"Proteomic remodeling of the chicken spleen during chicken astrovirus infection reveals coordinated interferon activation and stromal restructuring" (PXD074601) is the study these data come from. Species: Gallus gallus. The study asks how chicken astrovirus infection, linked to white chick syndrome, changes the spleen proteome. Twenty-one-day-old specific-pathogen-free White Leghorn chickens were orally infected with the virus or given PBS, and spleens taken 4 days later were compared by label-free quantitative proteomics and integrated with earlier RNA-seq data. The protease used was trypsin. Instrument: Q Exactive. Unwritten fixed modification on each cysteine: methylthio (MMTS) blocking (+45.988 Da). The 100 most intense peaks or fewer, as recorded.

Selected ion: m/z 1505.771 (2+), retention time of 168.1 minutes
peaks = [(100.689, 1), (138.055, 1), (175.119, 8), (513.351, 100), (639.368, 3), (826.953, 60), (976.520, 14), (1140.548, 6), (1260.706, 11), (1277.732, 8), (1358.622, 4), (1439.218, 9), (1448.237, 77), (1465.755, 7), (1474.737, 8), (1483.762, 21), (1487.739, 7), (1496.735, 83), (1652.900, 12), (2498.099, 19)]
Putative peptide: DGNASGTTLLEALDCILPPTRPTDKPLR
Chance of being right: 0.60
Observed mass: 3009.527 Da
Marked peaks: 175.119: y1 +R, 513.351: y4 +KPL, 1277.732: y11, 1652.900: y14 +CIL, 826.953: y14(2+), 976.520: y17(2+) +ALD, 1260.706: y11-NH3